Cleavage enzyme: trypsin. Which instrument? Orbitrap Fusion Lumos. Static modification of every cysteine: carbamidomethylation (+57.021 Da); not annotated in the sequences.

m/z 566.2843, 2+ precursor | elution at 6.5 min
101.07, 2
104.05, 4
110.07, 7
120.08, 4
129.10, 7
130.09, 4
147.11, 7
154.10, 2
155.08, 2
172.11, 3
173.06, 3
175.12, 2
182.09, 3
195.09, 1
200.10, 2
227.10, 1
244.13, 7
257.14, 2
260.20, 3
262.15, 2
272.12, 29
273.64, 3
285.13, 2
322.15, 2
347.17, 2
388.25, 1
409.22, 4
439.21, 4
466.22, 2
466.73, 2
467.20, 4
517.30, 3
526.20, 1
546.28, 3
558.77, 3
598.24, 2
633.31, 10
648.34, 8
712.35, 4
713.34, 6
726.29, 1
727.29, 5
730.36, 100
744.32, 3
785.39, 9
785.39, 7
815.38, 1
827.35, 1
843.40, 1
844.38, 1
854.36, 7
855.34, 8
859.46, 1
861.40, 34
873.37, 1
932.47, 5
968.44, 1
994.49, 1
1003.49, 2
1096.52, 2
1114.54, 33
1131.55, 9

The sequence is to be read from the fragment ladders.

The neutral mass of the precursor (m/z 566.2843, 2+) is 1130.554 Da.

y series read C-terminus first; origin at water plus a proton (19.018):
y1 147.11: +128.09 = K
y2 260.20: +113.09 = L/I
y3 388.25: +128.05 = Q
y4 517.30: +129.05 = E
y5 648.34: +131.04 = M
y6 785.39: +137.05 = H
y7 932.47: +147.08 = F
y8 1003.49: +71.02 = A
From the last y ion to the whole peptide (MH+): 128.07 = Q

b series | from N-terminus | start H+ (1.007):
b2 200.10: +199.09 = maybe A + Q; order not shown
b3 347.17: +147.07 = F
b ion 744.32: +397.15 = an unread stretch
Spacing between the final b ion and MH+ minus water: 369.23 = an unread stretch

The matching sequence is QAFHMEQLK, which has a calculated mass of 1130.554 Da. The steps do not tell L from I, so the letters chosen there are not shown by the ladders.

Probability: 99%
Fragment ions: 147.11 y1 +K, 260.20 y2 +L, 388.25 y3 +Q, 517.30 y4 +E, 648.34 y5 +M, 785.39 y6 +H, 932.47 y7 +F, 466.73 y7^2+, 1003.49 y8 +A, 200.10 b2 +QA, 347.17 b3 +F, 744.32 b6 +HME, 129.10 y1-18, 130.09 y1-17, 182.09 b2-18, 466.22 b4-18, 467.20 b4-17, 598.24 b5-17, 726.29 b6-18, 727.29 b6-17, 854.36 b7-18, 855.34 b7-17, 968.44 b8-17, 101.07 a1, 172.11 a2, 526.20 int. HMEQ, 104.05 imm M, 110.07 imm H, 120.08 imm F